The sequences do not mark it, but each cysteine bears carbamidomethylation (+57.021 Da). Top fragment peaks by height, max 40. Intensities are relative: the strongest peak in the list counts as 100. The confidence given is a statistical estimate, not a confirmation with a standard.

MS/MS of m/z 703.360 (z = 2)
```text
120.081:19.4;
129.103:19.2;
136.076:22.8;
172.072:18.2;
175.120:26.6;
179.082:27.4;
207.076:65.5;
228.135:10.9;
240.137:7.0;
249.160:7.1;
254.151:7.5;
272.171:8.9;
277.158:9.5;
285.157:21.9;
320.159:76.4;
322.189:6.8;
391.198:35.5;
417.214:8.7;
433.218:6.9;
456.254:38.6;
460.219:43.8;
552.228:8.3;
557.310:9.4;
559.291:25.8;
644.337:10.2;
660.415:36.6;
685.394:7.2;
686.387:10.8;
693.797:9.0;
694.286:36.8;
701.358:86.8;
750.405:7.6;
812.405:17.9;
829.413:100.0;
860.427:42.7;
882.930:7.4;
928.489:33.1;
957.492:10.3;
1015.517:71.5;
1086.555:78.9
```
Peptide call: [Carbamyl]-YIASVQGSTPSPR [very strong]
Modifications: carbamylation on the N-terminus | Elemental formula: C60H96N18O21 | Calculated mass: 1404.6997 Da | Neutral mass: 1404.705 Da | Stretches of unproven order: P10-S11
Peak assignments: y8 829.413, y7 701.358, y11 1086.555, b2 320.159, y10 1015.517, b1 207.076, b4-18 460.219, y4 456.254, b3 391.198, y9 928.489, a1 179.082, y1 175.120, b5-18 559.291, imm. Y 136.076, internal-VQG 285.157, internal-VQ 228.135, y6 644.337, y5 557.310, y2 272.171

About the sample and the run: The material is from Homo sapiens. Sample details: run type: fraction series; strain: HEK293; material: cells; fraction: 08. Protease: trypsin. How were the ions fragmented? By HCD.